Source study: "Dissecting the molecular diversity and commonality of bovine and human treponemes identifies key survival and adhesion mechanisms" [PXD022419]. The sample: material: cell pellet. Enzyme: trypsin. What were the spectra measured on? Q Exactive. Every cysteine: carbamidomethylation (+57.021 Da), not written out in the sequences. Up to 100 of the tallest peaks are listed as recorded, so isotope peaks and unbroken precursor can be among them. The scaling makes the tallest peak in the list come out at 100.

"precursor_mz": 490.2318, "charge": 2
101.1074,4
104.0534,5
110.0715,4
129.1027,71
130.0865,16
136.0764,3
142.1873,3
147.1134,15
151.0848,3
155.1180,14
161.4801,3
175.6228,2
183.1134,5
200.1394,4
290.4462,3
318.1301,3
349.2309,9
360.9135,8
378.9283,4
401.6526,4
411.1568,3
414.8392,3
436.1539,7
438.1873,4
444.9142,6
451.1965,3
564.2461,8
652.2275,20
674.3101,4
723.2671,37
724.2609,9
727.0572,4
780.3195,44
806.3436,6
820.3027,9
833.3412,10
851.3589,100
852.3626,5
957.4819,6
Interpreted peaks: 147.1134 -> y1 +K | 780.3195 -> y6 | 851.3589 -> y7 +A | 200.1394 -> b2 +KA | 438.1873 -> b4 +SE(+21.98) | 833.3412 -> b7 +TYM | 129.1027 -> y1-H2O | 130.0865 -> y1-NH3 | 183.1134 -> b2-NH3 | 101.1074 -> a1 | 104.0534 -> immonium M | 136.0764 -> immonium Y | 852.3626 -> y7 isotope
Candidate sequences:
- KASETYMK plus a sodium ion in place of a proton (+21.982 Da), site not determined [fairly confident, 90%]
Neutral mass: 978.449 Da